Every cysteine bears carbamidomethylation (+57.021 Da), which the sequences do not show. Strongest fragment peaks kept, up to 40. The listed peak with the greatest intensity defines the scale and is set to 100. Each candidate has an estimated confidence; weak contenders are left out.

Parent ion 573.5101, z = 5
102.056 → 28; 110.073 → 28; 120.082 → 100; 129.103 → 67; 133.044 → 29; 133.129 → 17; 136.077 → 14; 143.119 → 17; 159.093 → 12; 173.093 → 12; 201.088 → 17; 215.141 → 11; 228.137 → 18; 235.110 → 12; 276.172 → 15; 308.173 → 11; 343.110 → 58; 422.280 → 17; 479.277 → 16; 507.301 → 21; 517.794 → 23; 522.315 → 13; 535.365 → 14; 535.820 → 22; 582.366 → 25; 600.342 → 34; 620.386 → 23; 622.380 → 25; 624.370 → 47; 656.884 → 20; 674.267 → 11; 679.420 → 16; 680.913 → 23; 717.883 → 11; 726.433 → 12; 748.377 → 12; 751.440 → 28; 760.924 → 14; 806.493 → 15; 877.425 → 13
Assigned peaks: 422.280 -> y3+ +FKK; 535.365 -> y4+ +I; 751.440 -> y6+ +SE; 308.173 -> b3+ +LGH; 517.794 -> b10++; 717.883 -> b14++; 129.103 -> y1-H2O+; 143.119 -> a2+; 102.056 -> imm E; 110.073 -> imm H; 120.082 -> imm F
Top candidate: LGHASDRIIALDGDTKNSTFSEIFKK
Reliability: tentative

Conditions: Derived from Homo sapiens. Sample details: extract: whole proteome; method: triplex SILAC (light/medium/heavy), basic reversed-phase fractionation, Q Exactive; silac mix: light DMSO, medium lenalidomide 1 uM, heavy lenalidomide 10 uM; fraction: 19. The proteins underwent trypsin digestion. The peptide ions were fragmented by HCD.